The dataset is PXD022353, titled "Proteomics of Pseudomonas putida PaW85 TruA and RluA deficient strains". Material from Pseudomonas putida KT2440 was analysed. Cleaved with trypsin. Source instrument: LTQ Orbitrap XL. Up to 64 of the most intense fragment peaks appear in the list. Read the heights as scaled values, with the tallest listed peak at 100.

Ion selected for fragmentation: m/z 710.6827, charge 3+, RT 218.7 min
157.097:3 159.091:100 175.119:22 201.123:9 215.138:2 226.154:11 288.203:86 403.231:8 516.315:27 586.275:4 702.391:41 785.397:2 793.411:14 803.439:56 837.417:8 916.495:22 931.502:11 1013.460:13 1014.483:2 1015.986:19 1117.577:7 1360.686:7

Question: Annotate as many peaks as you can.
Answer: {"157.097": "b2", "159.091": "Imm-W", "175.119": "y1", "226.154": "int. PK", "288.203": "y2", "403.231": "y3", "516.315": "y4", "702.391": "y5", "793.411": "y12^2", "803.439": "y6", "931.502": "y7", "1013.460": "b9", "1015.986": "y16^2", "1117.577": "y8"}

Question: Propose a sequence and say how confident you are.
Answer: VGWDSPKQDWQTWLDLR - 0.99

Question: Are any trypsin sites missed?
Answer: The chain stayed uncut after K7, which makes 1.

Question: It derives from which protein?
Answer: Outer membrane siderophore receptor (PP_4137, Q88FF9), residues 632 to 648.